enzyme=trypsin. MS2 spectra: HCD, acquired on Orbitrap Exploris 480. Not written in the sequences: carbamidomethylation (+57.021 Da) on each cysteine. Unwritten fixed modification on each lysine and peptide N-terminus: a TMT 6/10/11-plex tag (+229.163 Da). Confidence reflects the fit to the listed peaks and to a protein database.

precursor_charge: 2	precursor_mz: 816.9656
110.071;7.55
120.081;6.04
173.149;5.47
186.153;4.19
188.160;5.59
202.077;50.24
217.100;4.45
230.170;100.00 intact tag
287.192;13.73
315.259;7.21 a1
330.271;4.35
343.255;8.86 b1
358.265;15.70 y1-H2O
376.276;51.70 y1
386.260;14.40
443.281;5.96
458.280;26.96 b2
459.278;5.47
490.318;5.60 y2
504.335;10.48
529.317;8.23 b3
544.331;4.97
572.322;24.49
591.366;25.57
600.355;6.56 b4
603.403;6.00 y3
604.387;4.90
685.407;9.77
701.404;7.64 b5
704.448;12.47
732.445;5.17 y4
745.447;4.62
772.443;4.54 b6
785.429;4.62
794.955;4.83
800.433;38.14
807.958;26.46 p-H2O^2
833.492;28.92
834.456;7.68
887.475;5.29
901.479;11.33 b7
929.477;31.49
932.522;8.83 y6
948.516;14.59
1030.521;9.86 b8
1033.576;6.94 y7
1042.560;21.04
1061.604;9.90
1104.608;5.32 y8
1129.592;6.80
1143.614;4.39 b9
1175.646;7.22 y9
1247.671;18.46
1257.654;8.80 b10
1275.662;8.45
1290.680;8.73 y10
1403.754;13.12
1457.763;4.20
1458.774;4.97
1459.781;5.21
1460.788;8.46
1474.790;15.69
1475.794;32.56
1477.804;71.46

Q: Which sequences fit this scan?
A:
1) IDAATAEELNK [0.99]

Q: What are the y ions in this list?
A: y1, y2, y3, y4, y6, y7, y8, y9 and y10.

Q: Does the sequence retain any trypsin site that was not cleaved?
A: No.

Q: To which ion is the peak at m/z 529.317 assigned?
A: The m/z 529.317 peak is b3, meaning the first 3 residues (IDA), charge 1+.